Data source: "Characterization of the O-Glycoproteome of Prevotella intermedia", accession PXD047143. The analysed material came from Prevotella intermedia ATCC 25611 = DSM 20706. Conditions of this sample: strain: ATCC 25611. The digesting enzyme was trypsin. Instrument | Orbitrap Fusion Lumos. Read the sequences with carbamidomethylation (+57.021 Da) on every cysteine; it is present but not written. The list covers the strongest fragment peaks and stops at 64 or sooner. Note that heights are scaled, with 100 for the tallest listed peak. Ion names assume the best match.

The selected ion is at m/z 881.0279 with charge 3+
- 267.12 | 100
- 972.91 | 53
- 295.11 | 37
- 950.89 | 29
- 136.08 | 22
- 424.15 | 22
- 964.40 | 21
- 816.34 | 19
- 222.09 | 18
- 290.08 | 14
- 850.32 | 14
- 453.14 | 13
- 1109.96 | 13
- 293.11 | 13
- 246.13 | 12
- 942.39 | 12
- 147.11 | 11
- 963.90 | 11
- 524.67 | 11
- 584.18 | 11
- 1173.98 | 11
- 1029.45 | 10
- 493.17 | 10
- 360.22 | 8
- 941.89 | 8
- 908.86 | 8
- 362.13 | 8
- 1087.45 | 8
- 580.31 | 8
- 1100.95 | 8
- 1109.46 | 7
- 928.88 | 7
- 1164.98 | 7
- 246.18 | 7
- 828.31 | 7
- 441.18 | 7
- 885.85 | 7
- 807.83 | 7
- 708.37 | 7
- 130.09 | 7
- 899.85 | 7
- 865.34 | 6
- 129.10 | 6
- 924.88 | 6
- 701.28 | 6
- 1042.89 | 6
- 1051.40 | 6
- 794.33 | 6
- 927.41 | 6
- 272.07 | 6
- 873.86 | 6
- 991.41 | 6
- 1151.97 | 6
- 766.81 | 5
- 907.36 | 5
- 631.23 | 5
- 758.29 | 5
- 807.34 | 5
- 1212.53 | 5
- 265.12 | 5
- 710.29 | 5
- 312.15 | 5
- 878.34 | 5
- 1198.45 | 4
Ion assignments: no assignments
Leading candidate: no peptide assigned
Precursor neutral mass: 2640.062 Da